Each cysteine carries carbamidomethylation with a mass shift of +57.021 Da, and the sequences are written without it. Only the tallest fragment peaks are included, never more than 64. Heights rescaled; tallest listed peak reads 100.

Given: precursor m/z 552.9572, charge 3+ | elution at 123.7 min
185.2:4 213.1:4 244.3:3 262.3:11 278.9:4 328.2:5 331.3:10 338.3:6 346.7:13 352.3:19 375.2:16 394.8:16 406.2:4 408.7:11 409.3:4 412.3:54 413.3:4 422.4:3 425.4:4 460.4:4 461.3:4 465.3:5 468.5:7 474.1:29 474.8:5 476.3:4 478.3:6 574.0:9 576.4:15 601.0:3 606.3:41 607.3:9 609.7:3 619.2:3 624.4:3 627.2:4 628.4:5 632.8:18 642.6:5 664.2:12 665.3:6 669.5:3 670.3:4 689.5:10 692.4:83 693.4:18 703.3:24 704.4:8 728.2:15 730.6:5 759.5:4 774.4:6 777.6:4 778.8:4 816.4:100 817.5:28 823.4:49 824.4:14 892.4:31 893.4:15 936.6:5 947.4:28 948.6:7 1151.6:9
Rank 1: EPFHIPLMM(ox)GLLDK
Confidence: 99%
Alternative assignments: none close
Matched intensity: 67%; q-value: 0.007; Observed mass: 1655.850 Da; Order not shown by the fragments: E1-H4, M9-L11, D13-K14
Fragment ions:
y2: 262.3
y3: 375.2
y6: 692.4
y6 2+: 346.7
y7: 823.4
y7 2+: 412.3
y8: 936.6
y10 2+: 574.0
b5: 624.4
b5-H2O: 606.3
b6-H2O: 703.3
b7-H2O: 816.4
b7-H2O 2+: 408.7
b8-H2O: 947.4
b10-H2O: 1151.6
b10-H2O 2+: 576.4
b11-H2O 2+: 632.8
b12-H2O 2+: 689.5
b5-H2O iso1: 607.3
y6 iso1: 693.4
b6-H2O iso1: 704.4
b7-H2O iso1: 817.5
y7 iso1: 824.4
b8-H2O iso1: 948.6

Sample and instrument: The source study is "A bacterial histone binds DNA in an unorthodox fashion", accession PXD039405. Recorded for this sample: organism: Bdellovibrio bacteriovorus; material: cells; extract: sucrose gradient top fraction (soluble cytosolic proteins); method: LTQ Orbitrap Velos, CID, 120 min stepped gradient. The sample was digested using trypsin. The data were collected using CID fragmentation. Fragment m/z values are accurate only to about 0.5.